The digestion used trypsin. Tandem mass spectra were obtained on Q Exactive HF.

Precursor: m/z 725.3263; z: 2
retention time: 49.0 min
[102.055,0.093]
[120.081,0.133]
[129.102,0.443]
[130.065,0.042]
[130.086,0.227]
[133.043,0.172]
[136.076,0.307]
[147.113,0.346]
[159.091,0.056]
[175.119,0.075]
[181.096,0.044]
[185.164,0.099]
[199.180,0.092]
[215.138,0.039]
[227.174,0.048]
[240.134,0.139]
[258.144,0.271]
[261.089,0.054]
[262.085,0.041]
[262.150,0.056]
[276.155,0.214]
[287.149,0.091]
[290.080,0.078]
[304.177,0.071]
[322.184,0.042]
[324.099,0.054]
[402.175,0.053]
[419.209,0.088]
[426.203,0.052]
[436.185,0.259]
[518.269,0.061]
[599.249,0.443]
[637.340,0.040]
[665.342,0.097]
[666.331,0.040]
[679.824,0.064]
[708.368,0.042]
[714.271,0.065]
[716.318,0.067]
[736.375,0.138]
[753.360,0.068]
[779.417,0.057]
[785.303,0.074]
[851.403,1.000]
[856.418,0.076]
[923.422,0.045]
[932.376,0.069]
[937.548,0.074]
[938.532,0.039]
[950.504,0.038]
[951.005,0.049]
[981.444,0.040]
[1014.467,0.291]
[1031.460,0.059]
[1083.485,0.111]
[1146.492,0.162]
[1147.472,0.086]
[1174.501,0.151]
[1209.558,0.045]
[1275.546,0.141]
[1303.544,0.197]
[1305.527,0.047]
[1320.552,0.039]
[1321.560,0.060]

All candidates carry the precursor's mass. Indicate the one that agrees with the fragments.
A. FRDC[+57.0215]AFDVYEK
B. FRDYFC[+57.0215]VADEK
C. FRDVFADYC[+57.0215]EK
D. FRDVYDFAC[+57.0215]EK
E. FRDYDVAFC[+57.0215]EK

Answer: C

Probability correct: 99%
Ions assigned: 102.055 (Imm-E), 120.081 (Imm-F), 129.102 (y1-H2O), 130.086 (y1-NH3), 133.043 (Imm-C(cam)), 136.076 (Imm-Y), 147.113 (y1), 258.144 (y2-H2O), 262.085 (int. C[+57.0215]E-CO), 276.155 (y2), 287.149 (b2-NH3), 290.080 (int. C[+57.0215]E), 304.177 (b2), 324.099 (int. YC[+57.0215]), 402.175 (b3-NH3), 419.209 (b3), 426.203 (b7^2+), 436.185 (y3), 518.269 (b4), 599.249 (y4), 637.340 (a5), 665.342 (b5), 714.271 (y5), 716.318 (precursor-H2O^2+), 736.375 (b6), 785.303 (y6), 851.403 (b7), 932.376 (y7), 1014.467 (b8), 1031.460 (y8), 1146.492 (y9), 1174.501 (b9), 1275.546 (a10), 1303.544 (b10)